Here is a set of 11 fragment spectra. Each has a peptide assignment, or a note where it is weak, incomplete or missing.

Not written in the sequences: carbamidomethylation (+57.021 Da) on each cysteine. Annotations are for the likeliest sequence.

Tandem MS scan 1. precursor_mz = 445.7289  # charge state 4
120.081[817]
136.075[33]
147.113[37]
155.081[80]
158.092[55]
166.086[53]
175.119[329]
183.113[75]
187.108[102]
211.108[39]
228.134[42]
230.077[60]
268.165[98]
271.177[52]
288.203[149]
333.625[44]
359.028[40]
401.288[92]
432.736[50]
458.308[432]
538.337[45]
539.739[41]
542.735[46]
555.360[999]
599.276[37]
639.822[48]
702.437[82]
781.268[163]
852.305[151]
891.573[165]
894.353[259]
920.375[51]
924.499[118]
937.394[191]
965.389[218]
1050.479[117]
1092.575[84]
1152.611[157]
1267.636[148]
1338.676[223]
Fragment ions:
175.119  y1+ +R
288.203  y2+ +L
401.288  y3+ +L
458.308  y4+ +G
555.360  y5+ +P
702.437  y6+ +F
1152.611  y10+
1267.636  y11+ +D
1338.676  y12+ +A
228.134  b2+ +LN
894.353  b8+
965.389  b9+ +A
158.092  y1-NH3+
271.177  y2-NH3+
538.337  y5-NH3+
211.108  b2-NH3+
937.394  a9+
155.081  int. PG
230.077  int. ND
268.165  int. PGL
120.081  imm(F)
Call: LNDVADVEALFPGLLR and a calcium ion in place of two protons (+37.947 Da), position not fixed by the fragments
Assignment confidence: 0.90
Organism: Spodoptera frugiperda; Observed mass: 1778.886 Da

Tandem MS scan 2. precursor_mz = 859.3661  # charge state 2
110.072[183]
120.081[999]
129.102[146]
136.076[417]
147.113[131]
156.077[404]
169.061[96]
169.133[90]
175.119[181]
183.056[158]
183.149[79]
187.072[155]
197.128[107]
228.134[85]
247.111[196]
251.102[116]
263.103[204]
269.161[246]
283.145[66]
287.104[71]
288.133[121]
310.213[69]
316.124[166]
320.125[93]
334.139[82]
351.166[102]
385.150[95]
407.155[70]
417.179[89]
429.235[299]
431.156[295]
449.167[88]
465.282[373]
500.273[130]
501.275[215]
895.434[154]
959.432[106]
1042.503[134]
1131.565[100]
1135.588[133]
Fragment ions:
156.077  y1+ +H
269.161  y2+ +L
465.282  y4+ +PV
959.432  y8+
187.072  b2+ +EG
334.139  b3+ +F
449.167  b4+ +D
895.434  y8-CH4SO+
1042.503  y9-CH4SO+
169.061  b2-H2O+
431.156  b4-H2O+
169.133  int. PV-CO
197.128  int. PV
263.103  int. FD
310.213  int. PVL
320.125  int. GFD
110.072  imm(H)
120.081  imm(F)
136.076  imm(Y)
Call: EGFDYFTDM[Oxidation]MPVLH
Assignment confidence: 0.55
Next best: EGFDYFTDMM[Oxidation]PVLH, 0.45
Observed mass: 1716.718 Da

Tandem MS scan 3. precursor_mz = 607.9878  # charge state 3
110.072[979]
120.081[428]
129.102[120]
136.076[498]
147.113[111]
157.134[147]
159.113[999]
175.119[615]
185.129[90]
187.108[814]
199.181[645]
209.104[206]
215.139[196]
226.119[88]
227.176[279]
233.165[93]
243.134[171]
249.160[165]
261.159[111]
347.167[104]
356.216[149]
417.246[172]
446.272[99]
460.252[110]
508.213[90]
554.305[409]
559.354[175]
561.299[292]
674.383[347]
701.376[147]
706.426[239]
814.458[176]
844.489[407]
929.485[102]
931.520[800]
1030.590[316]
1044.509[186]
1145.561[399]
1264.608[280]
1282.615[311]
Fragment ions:
175.119  y1+ +R
417.246  y3+ +LE
554.305  y4+ +H
701.376  y5+ +F
814.458  y6+ +L
929.485  y7+ +D
1044.509  y8+ +D
1145.561  y9+ +T
1282.615  y10+ +H
227.176  b2+ +LL
356.216  b3+ +E
561.299  b10++
1264.608  y10-H2O+
199.181  a2+
157.134  int. LA-CO
185.129  int. LA
209.104  int. AH
215.139  int. LE-CO
233.165  int. LF-CO
243.134  int. LE
261.159  int. LF
110.072  imm(H)
120.081  imm(F)
Call: LLELAHTDDLFHLER
Assignment confidence: 0.75
Observed mass: 1820.942 Da

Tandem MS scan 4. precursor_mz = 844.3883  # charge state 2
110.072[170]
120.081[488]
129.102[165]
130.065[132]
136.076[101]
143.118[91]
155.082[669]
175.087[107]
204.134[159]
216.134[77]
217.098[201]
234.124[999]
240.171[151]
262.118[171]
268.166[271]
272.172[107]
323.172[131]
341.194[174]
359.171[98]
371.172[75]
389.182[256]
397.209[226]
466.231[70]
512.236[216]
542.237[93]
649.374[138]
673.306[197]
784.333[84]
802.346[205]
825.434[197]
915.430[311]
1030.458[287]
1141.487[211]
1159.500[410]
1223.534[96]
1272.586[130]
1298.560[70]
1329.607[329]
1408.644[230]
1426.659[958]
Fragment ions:
204.134  y2+ +GK
341.194  y3+ +H
673.306  y5+ +NW[Dioxidation]
802.346  y6+ +E
915.430  y7+ +L
1030.458  y8+ +D
1159.500  y9+ +E
1272.586  y10+ +I
1329.607  y11+ +G
1426.659  y12+ +P
262.118  b2+ +NF
359.171  b3+ +P
129.102  y1-H2O+
542.237  y4-NH3+
784.333  y6-H2O+
1141.487  y9-H2O+
1408.644  y12-H2O+
234.124  a2+
155.082  int. PG
268.166  int. PGI
397.209  int. PGIE
512.236  int. PGIED
110.072  imm(H)
120.081  imm(F)
Call: NFPGIEDLENW[Dioxidation]HGK
Assignment confidence: 0.90
Elemental formula: C75H106N20O25; Theoretical neutral mass: 1686.7638 Da; Share of listed intensity explained: 78%; Observed mass: 1686.762 Da

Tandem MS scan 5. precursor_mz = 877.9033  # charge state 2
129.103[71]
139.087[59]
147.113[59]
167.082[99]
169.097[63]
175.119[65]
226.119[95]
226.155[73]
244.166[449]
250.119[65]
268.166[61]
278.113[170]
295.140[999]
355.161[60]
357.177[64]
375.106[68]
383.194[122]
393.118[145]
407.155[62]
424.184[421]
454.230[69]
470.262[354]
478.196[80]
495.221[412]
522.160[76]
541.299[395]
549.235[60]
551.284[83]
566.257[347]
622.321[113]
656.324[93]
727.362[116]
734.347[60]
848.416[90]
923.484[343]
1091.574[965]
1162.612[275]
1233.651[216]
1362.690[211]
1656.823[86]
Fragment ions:
147.113  y1+ +K
244.166  y2+ +P
470.262  y4+ +PE
541.299  y5+ +A
656.324  y6+ +D
727.362  y7+ +A
923.484  y9+ +PV
1091.574  y11+ +PA
1162.612  y12+ +A
1233.651  y13+ +A
1362.690  y14+ +E
393.118  b3+ +S[Phospho]PQ
522.160  b4+ +E
129.103  y1-H2O+
226.155  y2-H2O+
167.082  b2-H3PO4+
295.140  b3-H3PO4+
375.106  b3-H2O+
424.184  b4-H3PO4+
495.221  b5-H3PO4+
566.257  b6-H3PO4+
734.347  b8-H3PO4+
169.097  int. AP
226.119  int. PQ
268.166  int. APV
355.161  int. PQE
357.177  int. VADA
383.194  int. PVAD
454.230  int. PVADA
551.284  int. PAPVAD
Call: S[Phospho]PQEAAPAPVADAPEPK
Assignment confidence: 0.98
Elemental formula: C73H116N19O29P; Theoretical neutral mass: 1753.7924 Da; Share of listed intensity explained: 89%; Observed mass: 1753.792 Da

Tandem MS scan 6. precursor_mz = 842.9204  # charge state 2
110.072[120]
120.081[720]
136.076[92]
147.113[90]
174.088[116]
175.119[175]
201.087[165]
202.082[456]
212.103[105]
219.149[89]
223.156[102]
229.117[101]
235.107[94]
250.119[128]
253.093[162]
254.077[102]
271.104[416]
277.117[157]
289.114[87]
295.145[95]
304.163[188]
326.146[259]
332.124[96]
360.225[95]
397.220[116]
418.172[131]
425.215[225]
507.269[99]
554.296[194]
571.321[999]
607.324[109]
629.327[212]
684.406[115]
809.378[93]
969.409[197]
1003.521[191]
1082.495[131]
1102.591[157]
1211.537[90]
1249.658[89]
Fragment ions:
147.113  y1+ +K
360.225  y3+ +NV
571.321  y5+ +PN
684.406  y6+ +I
1003.521  y8+ +EW[Trp->Kynurenin]
1102.591  y9+ +V
1249.658  y10+ +F
202.082  b2+ +NS
289.114  b3+ +S
554.296  y5-NH3+
271.104  b3-H2O+
418.172  b4-H2O+
174.088  a2+
212.103  int. PN
229.117  int. VE
235.107  int. SF
295.145  int. FF
326.146  int. PNN
425.215  int. PNNV
120.081  imm(F)
Call: NSSFFVEW[Trp->Kynurenin]IPNNVK
Assignment confidence: 0.90
Elemental formula: C78H113N19O23; Theoretical neutral mass: 1683.8257 Da; Share of listed intensity explained: 64%; Observed mass: 1683.826 Da

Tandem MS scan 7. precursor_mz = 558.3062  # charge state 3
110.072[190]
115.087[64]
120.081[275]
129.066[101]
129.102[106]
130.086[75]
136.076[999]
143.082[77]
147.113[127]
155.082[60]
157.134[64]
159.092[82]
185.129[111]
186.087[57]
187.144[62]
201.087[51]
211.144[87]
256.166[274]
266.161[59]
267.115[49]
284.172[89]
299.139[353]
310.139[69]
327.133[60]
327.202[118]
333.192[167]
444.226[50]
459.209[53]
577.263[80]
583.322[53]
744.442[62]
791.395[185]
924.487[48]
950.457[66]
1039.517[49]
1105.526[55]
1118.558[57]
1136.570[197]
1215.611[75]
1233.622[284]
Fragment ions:
147.113  y1+ +K
284.172  y2+ +H
583.322  y5+ +GLE
924.487  y8+ +NNL
1039.517  y9+ +N[Deamidated]
1136.570  y10+ +P
1233.622  y11+ +P
143.082  b2+ +AA
256.166  b3+ +L
327.202  b4+ +A
129.102  y1-H2O+
130.086  y1-NH3+
266.161  y2-H2O+
1118.558  y10-H2O+
1215.611  y11-H2O+
115.087  a2+
310.139  int. PPN[Deamidated]
110.072  imm(H)
Call: AALALPPN[Deamidated]NNLGLEHK
Assignment confidence: 0.85
Next best: AALALPPNN[Deamidated]NLGLEHK, 0.05
Elemental formula: C74H121N21O23; Theoretical neutral mass: 1671.8944 Da; Share of listed intensity explained: 39%; Observed mass: 1671.897 Da

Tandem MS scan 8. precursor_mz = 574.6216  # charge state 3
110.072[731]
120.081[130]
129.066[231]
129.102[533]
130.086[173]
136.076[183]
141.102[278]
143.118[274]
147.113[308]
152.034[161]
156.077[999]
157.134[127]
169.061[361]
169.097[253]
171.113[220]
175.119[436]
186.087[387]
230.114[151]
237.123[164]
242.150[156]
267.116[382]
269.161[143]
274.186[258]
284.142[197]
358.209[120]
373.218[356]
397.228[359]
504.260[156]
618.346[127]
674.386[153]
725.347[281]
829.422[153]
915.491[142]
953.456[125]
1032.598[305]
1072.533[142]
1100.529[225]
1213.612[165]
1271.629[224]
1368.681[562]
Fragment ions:
156.077  y1+ +H
269.161  y2+ +L
829.422  y8+
1271.629  y12+
1368.681  y13+ +P
186.087  b2+ +GQ
169.061  b2-NH3+
110.072  imm(H)
120.081  imm(F)
Call: GQPAPPAHHGPTTGFLH
Assignment confidence: 0.90
Elemental formula: C78H112N24O21; Theoretical neutral mass: 1720.8434 Da; Share of listed intensity explained: 34%; Observed mass: 1720.843 Da; Termini: one end was not made by the enzyme

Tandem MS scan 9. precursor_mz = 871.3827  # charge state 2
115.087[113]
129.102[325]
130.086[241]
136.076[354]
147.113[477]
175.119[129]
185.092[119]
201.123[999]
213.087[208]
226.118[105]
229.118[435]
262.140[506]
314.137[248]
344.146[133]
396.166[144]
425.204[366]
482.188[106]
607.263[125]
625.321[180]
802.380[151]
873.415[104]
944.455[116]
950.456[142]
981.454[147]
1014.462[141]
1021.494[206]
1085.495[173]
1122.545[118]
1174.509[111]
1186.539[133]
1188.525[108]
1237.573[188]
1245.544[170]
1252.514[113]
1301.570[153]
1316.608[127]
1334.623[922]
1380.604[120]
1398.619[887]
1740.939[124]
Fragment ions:
147.113  y1+ +K
262.140  y2+ +D
425.204  y3+ +Y
625.321  y5+ +SL
1014.462  y8+ +NM[Oxidation]Q
1085.495  y9+ +A
1186.539  y10+ +T
1301.570  y11+ +N[Deamidated]
1398.619  y12+ +P
229.118  b2+ +DL
344.146  b3+ +D
129.102  y1-H2O+
130.086  y1-NH3+
950.456  y8-CH4SO+
1021.494  y9-CH4SO+
1122.545  y10-CH4SO+
1237.573  y11-CH4SO+
1334.623  y12-CH4SO+
1380.604  y12-H2O+
201.123  a2+
185.092  int. DP-CO
213.087  int. DP
314.137  int. PN[Deamidated]T
136.076  imm(Y)
Call: DLDPN[Deamidated]TANM[Oxidation]QSLYDK
Assignment confidence: 0.99
Elemental formula: C72H112N18O30S; Theoretical neutral mass: 1740.7512 Da; Share of listed intensity explained: 80%; Organism: Spodoptera frugiperda; Observed mass: 1740.751 Da

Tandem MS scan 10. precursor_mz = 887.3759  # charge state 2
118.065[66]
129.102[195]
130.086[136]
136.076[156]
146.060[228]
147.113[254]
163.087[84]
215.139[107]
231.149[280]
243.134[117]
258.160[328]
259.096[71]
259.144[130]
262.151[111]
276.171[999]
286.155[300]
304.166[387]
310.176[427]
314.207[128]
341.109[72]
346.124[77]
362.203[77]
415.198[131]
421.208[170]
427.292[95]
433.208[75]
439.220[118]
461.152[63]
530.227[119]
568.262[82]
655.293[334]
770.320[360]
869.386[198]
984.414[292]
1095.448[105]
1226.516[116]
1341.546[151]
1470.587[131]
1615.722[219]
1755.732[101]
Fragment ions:
147.113  y1+ +K
310.176  y2+ +Y
439.220  y3+ +E
568.262  y4+ +E
655.293  y5+ +S
770.320  y6+ +D
869.386  y7+ +V
984.414  y8+ +D
1226.516  y10+ +NQ
1341.546  y11+ +D
1470.587  y12+ +E
304.166  b2+ +W[Trp->Kynurenin]L
433.208  b3+ +E
129.102  y1-H2O+
130.086  y1-NH3+
421.208  y3-H2O+
1095.448  y9-NH3+
286.155  b2-H2O+
415.198  b3-H2O+
530.227  b4-H2O+
163.087  a1+
276.171  a2+
215.139  int. LE-CO
243.134  int. LE
346.124  int. SEE
461.152  int. DSEE
136.076  imm(Y)
Call: W[Trp->Kynurenin]LEDNQDVDSEEYK
Assignment confidence: 0.90
Elemental formula: C75H108N18O32; Theoretical neutral mass: 1772.7377 Da; Share of listed intensity explained: 75%; Observed mass: 1772.737 Da

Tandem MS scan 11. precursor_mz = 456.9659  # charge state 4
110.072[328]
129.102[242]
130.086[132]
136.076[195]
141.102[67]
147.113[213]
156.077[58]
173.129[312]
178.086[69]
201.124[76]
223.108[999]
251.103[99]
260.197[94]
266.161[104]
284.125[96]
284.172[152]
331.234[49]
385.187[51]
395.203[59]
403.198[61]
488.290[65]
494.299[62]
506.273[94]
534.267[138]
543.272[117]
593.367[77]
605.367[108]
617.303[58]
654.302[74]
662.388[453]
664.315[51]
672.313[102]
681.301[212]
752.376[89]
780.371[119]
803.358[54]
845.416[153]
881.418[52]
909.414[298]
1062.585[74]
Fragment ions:
147.113  y1+ +K
284.172  y2+ +H
543.272  y4+ +MQ
672.313  y5+ +E
803.358  y6+ +M
284.125  b3+ +PAD
534.267  b5+ +LH
681.301  b6+ +M[Oxidation]
780.371  b7+ +V
909.414  b8+ +E
129.102  y1-H2O+
130.086  y1-NH3+
266.161  y2-H2O+
395.203  y3-NH3+
654.302  y5-H2O+
617.303  b6-CH4SO+
845.416  b8-CH4SO+
141.102  a2+
506.273  a5+
752.376  a7+
881.418  a8+
110.072  imm(H)
Call: PADLHM[Oxidation]VEIMEMQHK
Assignment confidence: 0.99
Elemental formula: C77H125N21O24S3; Theoretical neutral mass: 1823.8368 Da; Share of listed intensity explained: 50%; Observed mass: 1823.834 Da

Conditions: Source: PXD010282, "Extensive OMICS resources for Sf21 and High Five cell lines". Species listed for the study: Spodoptera frugiperda and Trichoplusia ni. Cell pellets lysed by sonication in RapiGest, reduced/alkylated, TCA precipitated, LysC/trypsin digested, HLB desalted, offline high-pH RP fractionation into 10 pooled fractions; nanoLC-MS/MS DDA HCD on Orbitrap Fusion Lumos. Protein cleavage by trypsin. Fragments with a clear isotope pattern were recalculated as singly charged ions.